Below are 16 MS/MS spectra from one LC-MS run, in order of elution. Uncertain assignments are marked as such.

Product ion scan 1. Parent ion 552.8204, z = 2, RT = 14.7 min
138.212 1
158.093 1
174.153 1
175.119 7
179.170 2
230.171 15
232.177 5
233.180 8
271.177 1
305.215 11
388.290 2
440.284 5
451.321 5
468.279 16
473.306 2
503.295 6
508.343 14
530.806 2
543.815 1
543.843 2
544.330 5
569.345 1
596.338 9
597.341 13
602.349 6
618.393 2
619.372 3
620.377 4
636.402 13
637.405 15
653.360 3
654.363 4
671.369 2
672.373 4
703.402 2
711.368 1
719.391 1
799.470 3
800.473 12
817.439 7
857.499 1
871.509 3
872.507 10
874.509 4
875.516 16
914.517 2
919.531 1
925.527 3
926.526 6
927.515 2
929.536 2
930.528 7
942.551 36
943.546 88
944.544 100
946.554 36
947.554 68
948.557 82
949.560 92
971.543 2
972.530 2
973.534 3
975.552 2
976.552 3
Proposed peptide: [+304.2071]-PAETNLR (low)
Identified fragments:
y1 175.12
y4 503.30
b2 473.31
b3 602.35
b4 703.40
b5 817.44
b6 930.53
y1-NH3 158.09
y2-NH3 271.18
precursor-H2O++ 543.82
whole tag 305.22

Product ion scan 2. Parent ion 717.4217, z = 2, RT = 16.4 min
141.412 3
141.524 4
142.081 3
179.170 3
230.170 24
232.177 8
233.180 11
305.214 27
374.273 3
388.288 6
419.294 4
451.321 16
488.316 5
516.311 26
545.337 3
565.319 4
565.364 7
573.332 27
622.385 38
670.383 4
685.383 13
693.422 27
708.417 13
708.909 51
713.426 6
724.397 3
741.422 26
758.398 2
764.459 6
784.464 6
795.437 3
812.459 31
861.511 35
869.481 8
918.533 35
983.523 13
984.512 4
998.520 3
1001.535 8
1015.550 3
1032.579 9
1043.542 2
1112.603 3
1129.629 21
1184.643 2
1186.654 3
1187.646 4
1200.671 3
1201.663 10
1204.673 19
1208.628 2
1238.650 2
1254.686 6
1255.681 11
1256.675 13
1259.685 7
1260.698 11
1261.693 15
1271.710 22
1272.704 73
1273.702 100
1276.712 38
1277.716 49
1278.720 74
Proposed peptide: [+304.2071]-PNGPAAGNK[+304.2071] (very high)
Species: Mus musculus
Residues the ladder does not order: none
Identified fragments:
y1 451.32
y2 565.36
y3 622.39
y4 693.42
y5 764.46
y6 861.51
y7 918.53
y8 1032.58
b2 516.31
b3 573.33
b4 670.38
b5 741.42
b6 812.46
b7 869.48
b8 983.52
y8-NH3 1015.55
b5-NH3 724.40
b6-NH3 795.44
a1 374.27
a2 488.32
a3 545.34
a5 713.43
a6 784.46
precursor-H2O++ 708.42
precursor-NH3++ 708.91
whole tag 305.21

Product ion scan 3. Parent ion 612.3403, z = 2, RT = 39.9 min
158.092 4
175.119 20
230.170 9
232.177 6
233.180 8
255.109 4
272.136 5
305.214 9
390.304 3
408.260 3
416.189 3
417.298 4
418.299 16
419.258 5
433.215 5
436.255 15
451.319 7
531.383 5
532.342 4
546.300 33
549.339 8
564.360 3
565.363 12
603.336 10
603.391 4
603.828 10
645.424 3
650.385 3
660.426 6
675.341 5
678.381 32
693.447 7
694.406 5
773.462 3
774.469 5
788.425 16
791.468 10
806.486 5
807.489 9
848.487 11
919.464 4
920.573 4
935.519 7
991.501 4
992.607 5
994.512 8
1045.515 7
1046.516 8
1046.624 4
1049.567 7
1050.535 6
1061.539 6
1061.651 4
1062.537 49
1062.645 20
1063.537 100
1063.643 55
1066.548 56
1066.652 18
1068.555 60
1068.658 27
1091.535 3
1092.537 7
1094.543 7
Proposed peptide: [+304.2071]-MLELGSNR (very high)
Species: Mus musculus
Specificity: one end was not made by the enzyme
Residues the ladder does not order: none
Identified fragments:
y1 175.12
y4 433.22
y5 546.30
y6 675.34
y7 788.43
b1 436.26
b2 549.34
b3 678.38
b4 791.47
b5 848.49
b6 935.52
b7 1049.57
y1-NH3 158.09
y2-NH3 272.14
y4-NH3 416.19
b4-H2O 773.46
a1 408.26
a3 650.39
precursor-H2O++ 603.34
precursor-NH3++ 603.83
whole tag 305.21

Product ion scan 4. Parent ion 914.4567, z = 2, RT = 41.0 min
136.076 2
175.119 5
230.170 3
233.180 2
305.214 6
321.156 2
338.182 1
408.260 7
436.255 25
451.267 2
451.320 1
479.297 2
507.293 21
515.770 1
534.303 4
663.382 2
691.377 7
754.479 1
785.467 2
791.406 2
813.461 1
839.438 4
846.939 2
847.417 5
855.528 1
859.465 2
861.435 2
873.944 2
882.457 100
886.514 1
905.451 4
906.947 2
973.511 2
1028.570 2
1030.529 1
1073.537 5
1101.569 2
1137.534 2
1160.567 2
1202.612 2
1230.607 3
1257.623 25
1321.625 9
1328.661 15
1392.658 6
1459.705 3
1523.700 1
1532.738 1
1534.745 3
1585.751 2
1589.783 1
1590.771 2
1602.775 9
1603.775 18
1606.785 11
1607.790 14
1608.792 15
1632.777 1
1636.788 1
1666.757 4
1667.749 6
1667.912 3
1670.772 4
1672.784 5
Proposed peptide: [+304.2071]-MAPSPANGAEM[+15.9949]LYR (very high)
Species: Mus musculus
Specificity: one end was not made by the enzyme
Residues the ladder does not order: P3-S4, P5-A6
Identified fragments:
y1 175.12
y2 338.18
y3 451.27
y10 1137.53
y12 1321.63
y13 1392.66
b1 436.26
b2 507.29
b4 691.38
b6 859.47
b7 973.51
b8 1030.53
b9 1101.57
b10 1230.61
y2-NH3 321.16
y4-CH4SO 534.30
y7-CH4SO 791.41
y10-CH4SO 1073.54
y11-CH4SO 1160.57
y12-CH4SO 1257.62
y13-CH4SO 1328.66
a1 408.26
a2 479.30
a4 663.38
a10 1202.61
precursor-CH4SO++ 882.46
precursor-H2O++ 905.45
imm Y 136.08
whole tag 305.21

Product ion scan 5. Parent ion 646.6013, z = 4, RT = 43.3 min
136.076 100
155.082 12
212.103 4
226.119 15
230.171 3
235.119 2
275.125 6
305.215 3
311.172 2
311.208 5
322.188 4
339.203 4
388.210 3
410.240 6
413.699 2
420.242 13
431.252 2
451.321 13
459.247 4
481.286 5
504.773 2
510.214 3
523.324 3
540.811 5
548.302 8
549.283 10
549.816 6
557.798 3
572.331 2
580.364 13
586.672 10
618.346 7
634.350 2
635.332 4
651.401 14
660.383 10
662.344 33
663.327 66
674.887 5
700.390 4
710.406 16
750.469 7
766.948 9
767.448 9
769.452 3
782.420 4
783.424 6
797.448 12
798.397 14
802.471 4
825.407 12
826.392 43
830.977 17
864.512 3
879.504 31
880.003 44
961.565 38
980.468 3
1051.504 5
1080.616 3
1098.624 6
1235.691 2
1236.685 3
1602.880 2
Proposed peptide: [+304.2071]-DQN[+0.9840]YPGAIAIHHPNVAEK[+304.2071] (moderate); else [+304.2071]-DQ[+0.9840]NYPGAIAIHHPNVAEK[+304.2071] (very low)
The peaks do not settle the modification site.
Species: Achromobacter lyticus
Identified fragments (first sequence):
y1 451.32
y2 580.36
y3 651.40
y4 750.47
y5 864.51
y6 961.57
y6++ 481.29
y7 1098.62
y7++ 549.82
y8 1235.69
y8++ 618.35
y9++ 674.89
y10++ 710.41
y11++ 766.95
y12++ 802.47
y13++ 830.98
y14++ 879.50
y14+++ 586.67
b1 420.24
b2 548.30
b3 663.33
b4 826.39
b6 980.47
b7 1051.50
y7-H2O 1080.62
y7-H2O++ 540.81
a3 635.33
a4 798.40
internal-PG 155.08
internal-PN 212.10
internal-PGA 226.12
internal-HP 235.12
internal-HH 275.13
internal-PNV 311.17
internal-AIH 322.19
internal-PGAI 339.20
internal-IHH 388.21
internal-PGAIA 410.24
internal-AIHH 459.25
internal-PGAIAI 523.32
imm Y 136.08
whole tag 305.22
y11++ isotope 767.45
y14++ isotope 880.00
y8 isotope 1236.69

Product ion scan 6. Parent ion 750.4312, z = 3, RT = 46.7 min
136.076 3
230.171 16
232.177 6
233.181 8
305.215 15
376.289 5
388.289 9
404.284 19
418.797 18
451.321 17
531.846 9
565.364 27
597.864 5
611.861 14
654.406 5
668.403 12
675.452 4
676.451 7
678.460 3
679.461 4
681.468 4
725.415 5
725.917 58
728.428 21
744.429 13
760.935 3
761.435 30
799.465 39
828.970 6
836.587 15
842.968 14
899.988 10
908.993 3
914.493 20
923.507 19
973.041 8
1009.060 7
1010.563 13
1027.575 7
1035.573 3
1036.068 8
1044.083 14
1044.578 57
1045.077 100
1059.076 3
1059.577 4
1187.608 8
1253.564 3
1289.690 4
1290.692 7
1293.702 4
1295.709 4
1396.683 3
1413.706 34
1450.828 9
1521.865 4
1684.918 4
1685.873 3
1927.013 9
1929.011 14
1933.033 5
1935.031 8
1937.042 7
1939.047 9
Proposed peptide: [+304.2071]-VK[+304.2071]PEC[+57.0215]LDAYNK[+304.2071] (very high)
Species: Mus musculus
Specificity: one end was not made by the enzyme
Residues the ladder does not order: P3-E4
Identified fragments:
y1 451.32
y2 565.36
y3 728.43
y4 799.47
y5 914.49
y6 1027.58
y7 1187.61
y9 1413.71
y10++ 923.51
b1 404.28
b2 836.59
b2++ 418.80
b4++ 531.85
b5++ 611.86
b6++ 668.40
b7 1450.83
b7++ 725.92
b8 1521.87
b8++ 761.44
b9 1684.92
b9++ 842.97
b10++ 899.99
y9-NH3 1396.68
a1 376.29
precursor-H2O+++ 744.43
imm Y 136.08
whole tag 305.22

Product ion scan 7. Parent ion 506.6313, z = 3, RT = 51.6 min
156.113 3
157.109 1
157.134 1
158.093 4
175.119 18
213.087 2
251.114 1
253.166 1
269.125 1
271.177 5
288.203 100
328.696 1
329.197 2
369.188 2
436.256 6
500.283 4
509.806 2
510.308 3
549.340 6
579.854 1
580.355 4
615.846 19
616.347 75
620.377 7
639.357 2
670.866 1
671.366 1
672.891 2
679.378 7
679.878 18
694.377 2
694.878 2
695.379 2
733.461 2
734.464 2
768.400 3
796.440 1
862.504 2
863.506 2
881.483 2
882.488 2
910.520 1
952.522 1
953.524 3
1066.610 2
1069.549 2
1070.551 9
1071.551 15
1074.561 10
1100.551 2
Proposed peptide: [+304.2071]-MIALERPDLR (very high)
Species: Mus musculus
Specificity: one end was not made by the enzyme
Residues the ladder does not order: P7-D8
Identified fragments:
y1 175.12
y2 288.20
y4 500.28
y5++ 328.70
b1 436.26
b2 549.34
b3 620.38
b4 733.46
b5 862.50
b6++ 509.81
b8++ 615.85
y1-H2O 157.11
y1-NH3 158.09
y2-NH3 271.18
y5-NH3 639.36
y6-NH3 768.40
y7-NH3 881.48
y8-NH3 952.52
internal-PD 213.09
internal-RPD 369.19

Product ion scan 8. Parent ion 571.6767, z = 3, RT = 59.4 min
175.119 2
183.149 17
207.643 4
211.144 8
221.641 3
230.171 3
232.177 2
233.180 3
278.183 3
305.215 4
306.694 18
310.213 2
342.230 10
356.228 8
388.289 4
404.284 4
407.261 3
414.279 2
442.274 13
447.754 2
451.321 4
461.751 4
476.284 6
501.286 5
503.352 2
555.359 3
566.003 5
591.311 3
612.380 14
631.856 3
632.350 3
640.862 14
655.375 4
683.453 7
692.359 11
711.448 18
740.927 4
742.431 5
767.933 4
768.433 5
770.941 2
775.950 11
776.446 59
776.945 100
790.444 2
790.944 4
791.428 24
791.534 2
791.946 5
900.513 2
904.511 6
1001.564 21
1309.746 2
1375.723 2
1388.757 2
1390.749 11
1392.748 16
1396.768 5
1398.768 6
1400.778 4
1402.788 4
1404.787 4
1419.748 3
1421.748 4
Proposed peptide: no reliable match

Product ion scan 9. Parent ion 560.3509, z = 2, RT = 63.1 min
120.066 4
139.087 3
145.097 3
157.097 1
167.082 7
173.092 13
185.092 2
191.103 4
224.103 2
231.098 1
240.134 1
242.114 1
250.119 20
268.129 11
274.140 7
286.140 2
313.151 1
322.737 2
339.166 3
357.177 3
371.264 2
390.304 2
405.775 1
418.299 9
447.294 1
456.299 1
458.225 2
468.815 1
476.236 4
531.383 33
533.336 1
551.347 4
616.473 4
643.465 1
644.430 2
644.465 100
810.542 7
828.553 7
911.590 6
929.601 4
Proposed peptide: [+304.2071]-LLLPSTAT (very high)
Species: Mus musculus
Specificity: one end was not made by the enzyme
Residues the ladder does not order: P4-S5
Identified fragments:
y1 120.07
y2 191.10
y5 476.24
b1 418.30
b2 531.38
b3 644.47
b5 828.55
b6 929.60
y2-H2O 173.09
y3-H2O 274.14
y5-H2O 458.23
b5-H2O 810.54
b6-H2O 911.59
a1 390.30
a3 616.47
precursor-H2O++ 551.35
internal-PS-CO 157.10
internal-PS-H2O 167.08
internal-PS 185.09
internal-PST-H2O 268.13
internal-PST 286.14
internal-PSTA 357.18

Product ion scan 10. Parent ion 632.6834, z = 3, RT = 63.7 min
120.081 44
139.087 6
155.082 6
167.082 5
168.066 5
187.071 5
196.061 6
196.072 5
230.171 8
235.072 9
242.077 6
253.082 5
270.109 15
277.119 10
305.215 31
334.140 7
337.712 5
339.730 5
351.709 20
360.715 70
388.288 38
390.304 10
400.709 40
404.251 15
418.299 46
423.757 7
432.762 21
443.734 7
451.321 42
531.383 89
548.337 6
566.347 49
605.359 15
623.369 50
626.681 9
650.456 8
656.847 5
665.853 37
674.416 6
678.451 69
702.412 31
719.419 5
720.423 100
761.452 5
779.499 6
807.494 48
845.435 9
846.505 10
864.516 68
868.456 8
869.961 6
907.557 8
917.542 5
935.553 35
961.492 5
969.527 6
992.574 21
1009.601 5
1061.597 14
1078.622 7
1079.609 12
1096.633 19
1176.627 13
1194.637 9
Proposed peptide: [+304.2071]-LLFEGAGSN[-17.0265]PGDK[+304.2071] (high)
Species: Mus musculus
Residues the ladder does not order: none
Identified fragments:
y1 451.32
y2 566.35
y3 623.37
y4 720.42
y4++ 360.72
y7 961.49
b1 418.30
b2 531.38
b3 678.45
b4 807.49
b5 864.52
b6 935.55
b7 992.57
b8 1079.61
b9 1176.63
y2-H2O 548.34
y3-H2O 605.36
y4-H2O 702.41
y4-H2O++ 351.71
y5-NH3++ 400.71
y6-H2O++ 443.73
b5-H2O 846.51
b6-H2O 917.54
b8-H2O 1061.60
a1 390.30
a3 650.46
a4 779.50
a6 907.56
precursor-H2O+++ 626.68
internal-PG 155.08
internal-EG 187.07
internal-GSN[-17.0265] 242.08
internal-PGD 270.11
internal-FE 277.12
internal-FEG 334.14
imm F 120.08
whole tag 305.22

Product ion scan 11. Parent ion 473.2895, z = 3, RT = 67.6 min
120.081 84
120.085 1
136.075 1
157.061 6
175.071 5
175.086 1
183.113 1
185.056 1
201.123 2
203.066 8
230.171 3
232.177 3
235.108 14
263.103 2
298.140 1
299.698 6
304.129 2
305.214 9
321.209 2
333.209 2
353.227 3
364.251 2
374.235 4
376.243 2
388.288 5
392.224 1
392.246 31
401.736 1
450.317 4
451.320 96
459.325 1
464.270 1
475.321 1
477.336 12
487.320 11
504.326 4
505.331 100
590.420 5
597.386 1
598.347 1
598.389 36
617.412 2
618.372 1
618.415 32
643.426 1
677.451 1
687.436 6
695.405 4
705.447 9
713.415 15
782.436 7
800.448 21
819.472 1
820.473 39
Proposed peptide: [+304.2071]-SLISDFK[+304.2071] (very high)
Specificity: one end was not made by the enzyme
Residues the ladder does not order: none
Identified fragments:
y1 451.32
y2 598.39
y2++ 299.70
y3 713.42
y4 800.45
b1 392.25
b2 505.33
b3 618.42
b4 705.45
b5 820.47
y3-H2O 695.41
y4-H2O 782.44
b2-H2O 487.32
b4-H2O 687.44
a1 364.25
a2 477.34
a3 590.42
a4 677.45
internal-SD-CO 175.07
internal-IS-H2O 183.11
internal-SD-H2O 185.06
internal-IS 201.12
internal-SD 203.07
internal-DF-CO 235.11
internal-DF 263.10
imm F 120.08
whole tag 305.21

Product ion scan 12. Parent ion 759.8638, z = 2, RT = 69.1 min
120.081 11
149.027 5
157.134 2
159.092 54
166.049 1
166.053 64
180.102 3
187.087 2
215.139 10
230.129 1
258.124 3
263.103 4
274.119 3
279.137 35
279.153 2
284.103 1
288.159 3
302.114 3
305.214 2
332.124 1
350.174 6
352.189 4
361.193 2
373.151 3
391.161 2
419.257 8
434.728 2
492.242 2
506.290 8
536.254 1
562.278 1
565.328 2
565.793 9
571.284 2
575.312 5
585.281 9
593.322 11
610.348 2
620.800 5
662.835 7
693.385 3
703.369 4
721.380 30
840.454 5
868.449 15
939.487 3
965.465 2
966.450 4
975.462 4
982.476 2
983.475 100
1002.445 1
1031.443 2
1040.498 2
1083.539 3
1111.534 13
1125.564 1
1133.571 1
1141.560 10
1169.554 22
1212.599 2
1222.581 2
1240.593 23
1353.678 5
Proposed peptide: [+304.2071]-NSSQFDWALM[+15.9949] (very high)
Species: Mus musculus
Specificity: one end was not made by the enzyme
Residues the ladder does not order: none
Identified fragments:
y1 166.05
y2 279.14
y3 350.17
y4 536.25
b1 419.26
b2 506.29
b3 593.32
b4 721.38
b5 868.45
b6 983.48
b7 1169.55
b8 1240.59
b9 1353.68
y2-CH4SO 215.14
b3-H2O 575.31
b4-H2O 703.37
b6-H2O 965.47
b6-NH3 966.45
b8-H2O 1222.58
a3 565.33
a4 693.39
a5 840.45
a7 1141.56
a8 1212.60
internal-WA-CO 230.13
internal-WA 258.12
internal-FD 263.10
internal-DW-CO 274.12
internal-DW 302.11
internal-DWA 373.15
internal-QFD 391.16
imm F 120.08
imm W 159.09
whole tag 305.21

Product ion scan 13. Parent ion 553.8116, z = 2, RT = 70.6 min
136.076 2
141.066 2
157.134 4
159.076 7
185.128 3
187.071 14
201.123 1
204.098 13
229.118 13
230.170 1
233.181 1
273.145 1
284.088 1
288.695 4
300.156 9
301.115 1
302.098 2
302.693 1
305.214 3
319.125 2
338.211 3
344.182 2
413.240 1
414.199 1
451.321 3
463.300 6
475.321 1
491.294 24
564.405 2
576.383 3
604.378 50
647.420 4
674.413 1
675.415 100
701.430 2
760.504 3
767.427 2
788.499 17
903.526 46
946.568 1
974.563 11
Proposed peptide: [+304.2071]-WLAIDAN (very high)
Species: Mus musculus
Specificity: one end was not made by the enzyme
Residues the ladder does not order: none
Identified fragments:
y2 204.10
y3 319.13
b1 491.29
b2 604.38
b3 675.42
b4 788.50
b5 903.53
b6 974.56
y2-NH3 187.07
y3-H2O 301.12
y3-NH3 302.10
y4-H2O 414.20
a1 463.30
a2 576.38
a3 647.42
a4 760.50
a6 946.57
internal-LA-CO 157.13
internal-LA 185.13
internal-ID-CO 201.12
internal-ID 229.12
internal-AID 300.16
internal-LAID 413.24
whole tag 305.21

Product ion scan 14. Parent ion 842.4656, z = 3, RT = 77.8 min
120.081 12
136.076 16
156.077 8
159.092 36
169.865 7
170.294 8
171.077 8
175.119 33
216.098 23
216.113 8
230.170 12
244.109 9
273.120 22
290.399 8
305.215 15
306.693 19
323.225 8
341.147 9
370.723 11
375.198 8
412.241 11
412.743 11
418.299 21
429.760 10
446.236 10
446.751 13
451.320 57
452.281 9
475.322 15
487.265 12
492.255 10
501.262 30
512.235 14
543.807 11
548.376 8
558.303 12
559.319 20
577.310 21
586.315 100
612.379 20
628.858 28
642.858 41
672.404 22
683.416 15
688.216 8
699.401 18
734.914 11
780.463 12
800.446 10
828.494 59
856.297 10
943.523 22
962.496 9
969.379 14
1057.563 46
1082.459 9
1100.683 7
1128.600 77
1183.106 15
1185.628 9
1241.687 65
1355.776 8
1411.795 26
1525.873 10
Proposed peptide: [+304.2071]-IGHAGTC[+57.0215]LGILANDGVLLAAER (very high)
Species: Mus musculus
Specificity: one end was not made by the enzyme
Residues the ladder does not order: T6-C7, G15-V16, A20-E21
Identified fragments:
y1 175.12
y3 375.20
y4 446.24
y5 559.32
y6 672.40
y8 828.49
y9 943.52
y10 1057.56
y11 1128.60
y12 1241.69
y14 1411.80
b1 418.30
b2 475.32
b3 612.38
b3++ 306.69
b4 683.42
b5++ 370.72
b7++ 501.26
b9++ 586.32
b10++ 642.86
b11++ 699.40
b12++ 734.91
b6-H2O++ 412.24
b7-H2O++ 492.26
b9-H2O++ 577.31
whole tag 305.22
b6-H2O++ isotope 412.74

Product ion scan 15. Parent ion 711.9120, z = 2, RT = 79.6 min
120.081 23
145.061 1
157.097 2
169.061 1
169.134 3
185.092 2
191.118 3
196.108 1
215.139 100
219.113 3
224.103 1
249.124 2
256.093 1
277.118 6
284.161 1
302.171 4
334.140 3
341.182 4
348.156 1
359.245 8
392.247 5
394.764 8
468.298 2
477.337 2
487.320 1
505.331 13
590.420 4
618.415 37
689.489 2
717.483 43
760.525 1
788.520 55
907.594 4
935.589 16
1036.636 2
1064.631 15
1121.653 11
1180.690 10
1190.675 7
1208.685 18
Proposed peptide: [+304.2071]-SLIVAFEGSPV (very high)
Species: Mus musculus
Specificity: one end was not made by the enzyme
Residues the ladder does not order: P10-V11
Identified fragments:
y2 215.14
y3 302.17
b1 392.25
b2 505.33
b3 618.42
b4 717.48
b5 788.52
b6 935.59
b7 1064.63
b8 1121.65
b9 1208.69
y3-H2O 284.16
y4-H2O 341.18
b2-H2O 487.32
b9-H2O 1190.68
a2 477.34
a3 590.42
a4 689.49
a5 760.53
a6 907.59
a7 1036.64
a9 1180.69
internal-GS 145.06
internal-SP-CO 157.10
internal-SP 185.09
internal-AF-CO 191.12
internal-AF 219.11
internal-FE-CO 249.12
internal-FE 277.12
internal-FEG 334.14
internal-AFE 348.16
imm F 120.08

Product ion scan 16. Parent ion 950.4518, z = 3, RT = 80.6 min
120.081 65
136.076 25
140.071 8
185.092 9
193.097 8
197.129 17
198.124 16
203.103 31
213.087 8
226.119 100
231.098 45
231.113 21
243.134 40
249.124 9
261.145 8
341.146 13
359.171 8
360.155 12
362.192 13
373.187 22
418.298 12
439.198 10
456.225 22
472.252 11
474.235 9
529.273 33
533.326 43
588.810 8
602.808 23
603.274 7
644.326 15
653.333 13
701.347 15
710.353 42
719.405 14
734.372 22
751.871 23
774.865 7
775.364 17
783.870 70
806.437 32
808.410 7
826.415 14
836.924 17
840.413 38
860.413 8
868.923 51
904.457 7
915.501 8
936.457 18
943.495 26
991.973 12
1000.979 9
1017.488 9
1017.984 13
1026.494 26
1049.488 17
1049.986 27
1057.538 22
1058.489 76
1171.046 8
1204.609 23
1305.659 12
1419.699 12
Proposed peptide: [+304.2071]-LDWSHNFTNM[+15.9949]LGYTDPQFTEL (very high)
Specificity: one end was not made by the enzyme
Residues the ladder does not order: Y13-T14, P16-Q17, E20-L21
Identified fragments:
y2 261.15
y3 362.19
y6 734.37
b1 418.30
b2 533.33
b3 719.41
b4 806.44
b5 943.50
b5++ 472.25
b6 1057.54
b6++ 529.27
b7 1204.61
b7++ 602.81
b8 1305.66
b8++ 653.33
b9 1419.70
b9++ 710.35
b10++ 783.87
b11++ 840.41
b12++ 868.92
b14++ 1000.98
b15++ 1058.49
b17++ 1171.05
y2-H2O 243.13
b8-H2O++ 644.33
b9-H2O++ 701.35
b10-H2O++ 774.87
b10-NH3++ 775.36
b12-NH3++ 860.41
b14-H2O++ 991.97
b15-H2O++ 1049.49
b15-NH3++ 1049.99
a5 915.50
internal-DP-CO 185.09
internal-PQ-CO 198.12
internal-TE-CO 203.10
internal-DP 213.09
internal-PQ 226.12
internal-TE 231.10
internal-FT-H2O 231.11
internal-FT 249.12
internal-DPQ 341.15
internal-PQF 373.19
internal-PQFT 474.24
internal-PQFTE 603.27
imm F 120.08
imm Y 136.08

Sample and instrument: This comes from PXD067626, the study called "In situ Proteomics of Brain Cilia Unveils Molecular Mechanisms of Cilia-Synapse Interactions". The specimen is from Mus musculus. The sample: extract: streptavidin-enriched biotinylated proteins; fraction: fraction 7. The protease used was trypsin. MS/MS fragmentation: HCD.